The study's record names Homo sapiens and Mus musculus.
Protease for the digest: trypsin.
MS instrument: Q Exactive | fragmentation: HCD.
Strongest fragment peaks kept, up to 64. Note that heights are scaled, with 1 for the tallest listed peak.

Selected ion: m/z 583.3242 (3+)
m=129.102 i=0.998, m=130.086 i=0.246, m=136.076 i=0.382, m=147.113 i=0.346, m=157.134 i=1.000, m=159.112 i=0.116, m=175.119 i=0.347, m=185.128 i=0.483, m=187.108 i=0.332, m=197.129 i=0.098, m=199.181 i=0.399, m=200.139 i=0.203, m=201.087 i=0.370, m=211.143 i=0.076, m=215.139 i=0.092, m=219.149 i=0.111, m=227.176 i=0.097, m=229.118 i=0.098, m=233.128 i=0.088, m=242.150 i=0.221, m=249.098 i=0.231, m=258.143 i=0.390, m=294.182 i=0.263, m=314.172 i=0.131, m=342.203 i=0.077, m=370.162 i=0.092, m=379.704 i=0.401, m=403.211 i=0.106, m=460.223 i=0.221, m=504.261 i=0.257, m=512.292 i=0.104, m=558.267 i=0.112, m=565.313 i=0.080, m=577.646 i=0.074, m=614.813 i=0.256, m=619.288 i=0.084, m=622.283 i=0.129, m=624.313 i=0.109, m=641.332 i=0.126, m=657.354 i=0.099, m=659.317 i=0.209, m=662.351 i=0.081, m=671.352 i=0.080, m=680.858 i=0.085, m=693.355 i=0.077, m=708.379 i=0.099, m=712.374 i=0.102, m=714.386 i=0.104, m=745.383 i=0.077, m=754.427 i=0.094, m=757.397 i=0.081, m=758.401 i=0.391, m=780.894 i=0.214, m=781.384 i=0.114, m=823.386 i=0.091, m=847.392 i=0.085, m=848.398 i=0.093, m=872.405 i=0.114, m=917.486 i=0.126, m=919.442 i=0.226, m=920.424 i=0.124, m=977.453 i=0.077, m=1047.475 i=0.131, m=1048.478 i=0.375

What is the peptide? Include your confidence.
NRLQEAC[Carbamidomethyl]KDILLFK (prob. 0.99)

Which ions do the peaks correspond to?
147.11 [y1+]; 294.18 [y2+]; 512.29 [b4+]; 641.33 [b5+]; 712.37 [b6+]; 872.41 [b7+]; 558.27 [b9++]; 614.81 [b10++]; 671.35 [b11++]; 129.10 [y1-H2O+]; 130.09 [y1-NH3+]; 624.31 [b5-NH3+]; 662.35 [b11-H2O++]; 577.65 [precursor-NH3+++]

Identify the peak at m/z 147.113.
The ion y1+ accounts for m/z 147.113: the last residue (K), charge 1+.

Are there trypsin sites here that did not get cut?
Total missed: 2 (after R2 and K8).

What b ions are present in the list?
b4, b5, b6, b7, b9, b10 and b11.